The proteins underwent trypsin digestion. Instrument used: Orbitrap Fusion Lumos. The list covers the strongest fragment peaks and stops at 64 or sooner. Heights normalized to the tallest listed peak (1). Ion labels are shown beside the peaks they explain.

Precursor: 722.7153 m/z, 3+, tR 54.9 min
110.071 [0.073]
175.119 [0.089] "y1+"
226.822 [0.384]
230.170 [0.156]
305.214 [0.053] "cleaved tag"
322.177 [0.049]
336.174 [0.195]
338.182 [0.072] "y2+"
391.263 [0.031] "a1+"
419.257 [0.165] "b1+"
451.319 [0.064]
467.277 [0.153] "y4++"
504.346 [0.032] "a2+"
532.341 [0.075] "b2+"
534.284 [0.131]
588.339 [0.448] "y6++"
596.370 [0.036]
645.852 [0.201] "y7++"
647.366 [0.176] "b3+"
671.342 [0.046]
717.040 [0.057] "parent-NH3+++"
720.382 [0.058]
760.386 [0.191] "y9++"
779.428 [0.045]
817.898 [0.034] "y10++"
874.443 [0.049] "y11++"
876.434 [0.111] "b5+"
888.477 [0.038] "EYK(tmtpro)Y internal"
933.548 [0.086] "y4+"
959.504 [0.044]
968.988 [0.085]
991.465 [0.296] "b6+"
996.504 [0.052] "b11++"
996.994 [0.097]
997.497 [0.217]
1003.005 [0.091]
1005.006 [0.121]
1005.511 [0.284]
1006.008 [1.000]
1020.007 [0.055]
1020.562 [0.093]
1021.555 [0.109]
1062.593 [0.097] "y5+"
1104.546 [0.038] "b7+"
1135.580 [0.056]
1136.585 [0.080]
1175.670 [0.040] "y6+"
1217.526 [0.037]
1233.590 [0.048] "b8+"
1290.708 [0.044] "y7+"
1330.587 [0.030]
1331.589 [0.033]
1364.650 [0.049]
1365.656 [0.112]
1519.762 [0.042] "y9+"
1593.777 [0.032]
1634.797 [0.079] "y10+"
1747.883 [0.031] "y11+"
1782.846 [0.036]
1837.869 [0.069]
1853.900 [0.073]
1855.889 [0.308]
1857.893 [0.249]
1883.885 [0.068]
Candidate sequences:
1. (tmtpro)-NLDNDDIEYK(tmtpro)YR (99%)
Modified residues: a TMTpro tag on the N-terminus and a TMTpro tag on K10
Molecular formula: C83[13C]14H150N20[15N]4O31
Theoretical neutral mass: 2165.1250 Da
Explained intensity: 38%
Cleavages seen: 9 of 11